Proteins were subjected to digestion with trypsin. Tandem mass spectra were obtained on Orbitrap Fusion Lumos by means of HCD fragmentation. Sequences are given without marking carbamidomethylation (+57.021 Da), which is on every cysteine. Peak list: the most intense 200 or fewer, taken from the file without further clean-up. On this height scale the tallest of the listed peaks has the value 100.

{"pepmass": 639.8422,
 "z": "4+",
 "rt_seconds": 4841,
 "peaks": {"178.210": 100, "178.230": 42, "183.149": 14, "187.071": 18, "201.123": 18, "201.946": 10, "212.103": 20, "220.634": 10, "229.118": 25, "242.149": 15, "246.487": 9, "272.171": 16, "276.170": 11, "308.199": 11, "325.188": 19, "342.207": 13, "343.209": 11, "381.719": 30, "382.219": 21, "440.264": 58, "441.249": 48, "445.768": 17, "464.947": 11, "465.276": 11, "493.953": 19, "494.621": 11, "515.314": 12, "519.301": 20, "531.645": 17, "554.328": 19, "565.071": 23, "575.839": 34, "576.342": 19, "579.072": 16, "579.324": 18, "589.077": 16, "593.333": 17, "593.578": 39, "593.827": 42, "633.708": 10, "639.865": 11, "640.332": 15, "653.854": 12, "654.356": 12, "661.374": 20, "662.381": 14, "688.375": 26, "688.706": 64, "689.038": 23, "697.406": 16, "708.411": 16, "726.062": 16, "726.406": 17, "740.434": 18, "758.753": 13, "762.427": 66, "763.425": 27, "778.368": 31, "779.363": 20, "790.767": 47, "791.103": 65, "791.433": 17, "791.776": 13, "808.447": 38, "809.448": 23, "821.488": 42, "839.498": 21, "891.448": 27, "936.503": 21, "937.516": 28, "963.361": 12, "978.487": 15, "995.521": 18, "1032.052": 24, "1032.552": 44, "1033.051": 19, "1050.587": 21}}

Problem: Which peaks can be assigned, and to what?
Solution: 440.264: y4 | 220.634: y4²⁺ | 762.427: y7 | 381.719: y7²⁺ | 445.768: y8²⁺ | 519.301: y9²⁺ | 575.839: y10²⁺ | 464.947: y11³⁺ | 740.434: y12²⁺ | 493.953: y12³⁺ | 531.645: y13³⁺ | 1032.052: y17²⁺ | 688.375: y17³⁺ | 726.062: y18³⁺ | 790.767: y20³⁺ | 187.071: b2 | 308.199: int. PPL | 382.219: y7²⁺ M+1 | 576.342: y10²⁺ M+1 | 688.706: y17³⁺ M+1 | 689.038: y17³⁺ M+2 | 763.425: y7 M+1 | 791.103: y20³⁺ M+1 | 791.433: y20³⁺ M+2 | 1032.552: y17²⁺ M+1 | 1033.051: y17²⁺ M+2

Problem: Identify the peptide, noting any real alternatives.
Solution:
#1 GEPPLPEEDLSK(+114.04)LFKPPQPPAR, 0.98